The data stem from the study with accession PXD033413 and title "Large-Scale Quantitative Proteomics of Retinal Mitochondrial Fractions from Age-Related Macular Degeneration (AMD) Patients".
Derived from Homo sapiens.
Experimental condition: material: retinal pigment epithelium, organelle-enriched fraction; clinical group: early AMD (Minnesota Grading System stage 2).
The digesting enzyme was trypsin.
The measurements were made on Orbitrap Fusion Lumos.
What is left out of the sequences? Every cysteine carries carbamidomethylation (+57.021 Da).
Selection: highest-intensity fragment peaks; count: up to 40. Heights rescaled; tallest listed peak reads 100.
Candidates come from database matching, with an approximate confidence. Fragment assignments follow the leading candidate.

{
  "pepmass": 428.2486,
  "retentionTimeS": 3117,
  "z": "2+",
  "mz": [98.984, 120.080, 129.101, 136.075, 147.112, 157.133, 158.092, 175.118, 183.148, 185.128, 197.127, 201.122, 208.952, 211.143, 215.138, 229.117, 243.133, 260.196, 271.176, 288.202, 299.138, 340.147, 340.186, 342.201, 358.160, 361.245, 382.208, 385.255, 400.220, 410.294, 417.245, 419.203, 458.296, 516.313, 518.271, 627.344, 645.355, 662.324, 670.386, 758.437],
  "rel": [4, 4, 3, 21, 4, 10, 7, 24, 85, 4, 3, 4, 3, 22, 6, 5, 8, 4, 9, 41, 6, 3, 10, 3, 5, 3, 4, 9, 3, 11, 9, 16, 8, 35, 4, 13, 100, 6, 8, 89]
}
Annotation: 645.355 is y5, 758.437 is y6, 183.148 is a2, 288.202 is y2, 516.313 is y4, 175.118 is y1, 211.143 is b2, 627.344 is y5-H2O, 340.186 is b3, 271.176 is y2-NH3, 417.245 is y3, 243.133 is internal-LE, 158.092 is y1-NH3, 215.138 is internal-LE-CO, 229.117 is internal-EV, 358.160 is internal-EVE, 201.122 is internal-EV-CO, 342.201 is internal-LEV, 400.220 is y3-NH3, 340.147 is internal-EVE-H2O
Sequences that fit:
1. PLEVELR (0.98)
PTMs: none; Calculated monoisotopic mass: 854.4862 Da; Mass error: -4.1 ppm; Matched intensity: 78%; Bond coverage: 6 of 6; Measured neutral mass: 854.483 Da; Residues whose order the peaks leave open: none